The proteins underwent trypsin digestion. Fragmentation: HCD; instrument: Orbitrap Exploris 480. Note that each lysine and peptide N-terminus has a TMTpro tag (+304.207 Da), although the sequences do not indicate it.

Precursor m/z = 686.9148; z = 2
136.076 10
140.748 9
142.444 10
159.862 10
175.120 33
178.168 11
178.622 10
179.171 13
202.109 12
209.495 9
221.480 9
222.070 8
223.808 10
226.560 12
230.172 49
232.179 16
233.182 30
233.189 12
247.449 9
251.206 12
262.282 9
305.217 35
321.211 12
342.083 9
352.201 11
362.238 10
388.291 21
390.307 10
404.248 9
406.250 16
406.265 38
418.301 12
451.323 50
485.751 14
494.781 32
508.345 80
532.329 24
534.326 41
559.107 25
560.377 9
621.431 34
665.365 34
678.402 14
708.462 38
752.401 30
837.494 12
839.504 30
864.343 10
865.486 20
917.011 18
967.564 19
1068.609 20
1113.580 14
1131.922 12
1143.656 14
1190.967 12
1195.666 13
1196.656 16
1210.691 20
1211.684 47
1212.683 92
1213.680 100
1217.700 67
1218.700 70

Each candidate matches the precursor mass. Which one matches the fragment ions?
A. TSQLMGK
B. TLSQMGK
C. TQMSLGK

TQMSLGK, option C. Matches among the b and y ions: 5 for A, 5 for B and 11 for C.

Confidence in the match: 99%
Fragment annotation: 305.22 is cleaved tag, 406.27 is b1, 451.32 is y1, 508.35 is y2, 534.33 is b2, 621.43 is y3, 665.37 is b3, 678.40 is parent-17^2+, 708.46 is y4, 752.40 is b4, 837.49 is a5, 839.50 is y5, 865.49 is b5, 967.56 is y6